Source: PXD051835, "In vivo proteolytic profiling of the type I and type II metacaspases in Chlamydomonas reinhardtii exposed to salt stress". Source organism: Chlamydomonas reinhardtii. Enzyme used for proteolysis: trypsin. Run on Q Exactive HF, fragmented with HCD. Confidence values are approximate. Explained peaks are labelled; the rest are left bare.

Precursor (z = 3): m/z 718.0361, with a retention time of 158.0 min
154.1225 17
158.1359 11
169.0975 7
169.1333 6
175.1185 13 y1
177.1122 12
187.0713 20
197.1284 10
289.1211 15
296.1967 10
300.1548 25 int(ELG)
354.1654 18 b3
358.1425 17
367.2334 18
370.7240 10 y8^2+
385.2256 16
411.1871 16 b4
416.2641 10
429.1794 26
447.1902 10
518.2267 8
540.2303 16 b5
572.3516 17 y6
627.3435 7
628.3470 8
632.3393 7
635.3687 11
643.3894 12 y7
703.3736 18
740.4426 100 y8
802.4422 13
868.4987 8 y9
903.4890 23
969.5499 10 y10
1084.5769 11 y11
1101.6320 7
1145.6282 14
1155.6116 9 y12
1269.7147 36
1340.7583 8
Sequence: (-17.03)-QELGELSGSLADTQPAGALVGR (prob. 99%)
Calculated monoisotopic mass: 2151.0808 Da | Bond coverage: 11 of 21 | Protein: RNA cytidine acetyltransferase (CHLRE_03g192850v5, A0A2K3DYI2) | Residues: 236-257 | Observed mass: 2151.086 Da | Order not fixed by the main ion series: Q1-L3, L6-L10, G17-G21